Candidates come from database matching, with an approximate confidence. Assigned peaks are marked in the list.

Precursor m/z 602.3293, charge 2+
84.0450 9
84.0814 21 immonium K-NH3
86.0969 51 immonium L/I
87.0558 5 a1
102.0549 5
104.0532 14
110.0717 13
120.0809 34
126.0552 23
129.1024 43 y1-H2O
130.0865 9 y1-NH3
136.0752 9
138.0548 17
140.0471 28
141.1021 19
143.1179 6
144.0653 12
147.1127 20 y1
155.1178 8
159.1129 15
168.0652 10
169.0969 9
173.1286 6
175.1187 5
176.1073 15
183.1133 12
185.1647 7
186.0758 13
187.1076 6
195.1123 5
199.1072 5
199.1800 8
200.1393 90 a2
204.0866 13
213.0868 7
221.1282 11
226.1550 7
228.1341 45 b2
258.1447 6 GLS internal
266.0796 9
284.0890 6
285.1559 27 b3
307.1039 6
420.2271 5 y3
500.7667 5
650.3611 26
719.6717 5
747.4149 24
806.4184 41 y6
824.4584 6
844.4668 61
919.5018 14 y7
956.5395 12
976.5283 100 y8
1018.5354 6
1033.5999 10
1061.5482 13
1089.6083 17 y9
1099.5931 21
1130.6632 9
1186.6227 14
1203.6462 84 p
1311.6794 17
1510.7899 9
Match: NLGLSNK(cam)C(cam)LK
Assignment confidence: likely, 70%
Observed mass: 1202.644 Da

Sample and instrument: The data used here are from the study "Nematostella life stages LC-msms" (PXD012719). Biological source: Nematostella vectensis. Enzyme: trypsin. Instrument used: Q Exactive. Fragments with a clear isotope pattern were recalculated as singly charged ions.